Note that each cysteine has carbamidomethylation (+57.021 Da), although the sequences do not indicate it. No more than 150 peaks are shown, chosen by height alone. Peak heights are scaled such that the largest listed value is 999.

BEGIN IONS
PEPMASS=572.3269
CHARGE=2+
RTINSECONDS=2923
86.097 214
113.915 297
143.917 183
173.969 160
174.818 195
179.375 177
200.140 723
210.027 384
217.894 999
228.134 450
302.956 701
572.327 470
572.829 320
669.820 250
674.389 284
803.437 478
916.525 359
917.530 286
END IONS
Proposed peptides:
1. NLLESLKGNR: 0.90
PTMs: none; Elemental formula: C48H86N16O16; Monoisotopic mass: 1142.6408 Da; Mass error: -1.3 ppm; Intensity explained: 52%; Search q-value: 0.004; Taxon: Homo sapiens; Order not fixed by the main ion series: N1-L2, S5-R10
Peak identities: 86.10 (imm(L/I)) | 200.14 (a2+) | 228.13 (b2+) | 572.33 (precursor++) | 572.83 (precursor++ iso1) | 674.39 (y6+) | 803.44 (y7+) | 916.53 (y8+) | 917.53 (y8+ iso1)

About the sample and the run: The sample was obtained from Homo sapiens. The protein sample was treated with trypsin for digestion. Instrument: Q Exactive HF, HCD.